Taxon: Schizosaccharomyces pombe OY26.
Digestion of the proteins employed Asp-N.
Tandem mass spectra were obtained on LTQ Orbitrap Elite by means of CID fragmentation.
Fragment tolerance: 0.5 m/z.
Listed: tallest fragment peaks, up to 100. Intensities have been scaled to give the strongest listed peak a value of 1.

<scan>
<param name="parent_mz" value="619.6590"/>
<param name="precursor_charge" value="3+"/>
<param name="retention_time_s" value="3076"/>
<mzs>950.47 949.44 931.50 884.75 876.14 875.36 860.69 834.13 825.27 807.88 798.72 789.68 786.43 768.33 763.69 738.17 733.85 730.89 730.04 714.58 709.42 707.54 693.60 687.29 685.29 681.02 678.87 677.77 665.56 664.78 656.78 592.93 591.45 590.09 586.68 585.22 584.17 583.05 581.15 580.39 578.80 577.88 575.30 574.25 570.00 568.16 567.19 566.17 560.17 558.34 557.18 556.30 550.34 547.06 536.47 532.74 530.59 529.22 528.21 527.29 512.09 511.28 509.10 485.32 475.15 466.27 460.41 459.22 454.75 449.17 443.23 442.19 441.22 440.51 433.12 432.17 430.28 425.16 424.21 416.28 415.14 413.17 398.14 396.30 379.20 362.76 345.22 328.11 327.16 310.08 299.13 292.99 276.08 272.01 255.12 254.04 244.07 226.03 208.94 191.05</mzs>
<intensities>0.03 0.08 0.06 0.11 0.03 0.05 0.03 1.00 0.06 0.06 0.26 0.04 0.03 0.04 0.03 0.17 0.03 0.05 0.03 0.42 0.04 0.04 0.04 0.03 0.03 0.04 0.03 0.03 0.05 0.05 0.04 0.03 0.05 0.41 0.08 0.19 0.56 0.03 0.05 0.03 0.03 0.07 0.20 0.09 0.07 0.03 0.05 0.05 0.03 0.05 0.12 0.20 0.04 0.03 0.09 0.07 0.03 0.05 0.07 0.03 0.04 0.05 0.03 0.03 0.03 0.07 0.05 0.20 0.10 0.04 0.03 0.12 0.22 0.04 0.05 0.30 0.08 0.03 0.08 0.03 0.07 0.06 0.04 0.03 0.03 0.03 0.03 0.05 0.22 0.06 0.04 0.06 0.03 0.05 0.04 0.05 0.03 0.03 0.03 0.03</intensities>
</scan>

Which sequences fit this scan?
DQHSKQAIYTRVPAATA
Estimated confidence: very strong
Lower-ranked matches: none in contention

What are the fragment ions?
y5+: 430.28
y8+ +TRV: 786.43
y9+ +Y: 949.44
b8++: 454.75
b9++ +Y: 536.47
b10++ +T: 586.68
b12++ +RV: 714.58
b15++ +PAA: 834.13
b15+++: 556.30
b16++ +T: 884.75
b16+++: 590.09
b14++ or y15-H2O++: 798.72
y9+ isotope: 950.47

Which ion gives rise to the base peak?
The ion b15++ gives the peak at m/z 834.13; it corresponds to the first 15 residues (DQHSKQAIYTRVPAA), charge 2+.

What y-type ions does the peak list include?
y5, y8 and y9.

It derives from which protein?
Small ribosomal subunit protein eS25A (rps2502, P79009), residues 73 to 89.

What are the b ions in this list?
b8, b9, b10, b12, b15 and b16.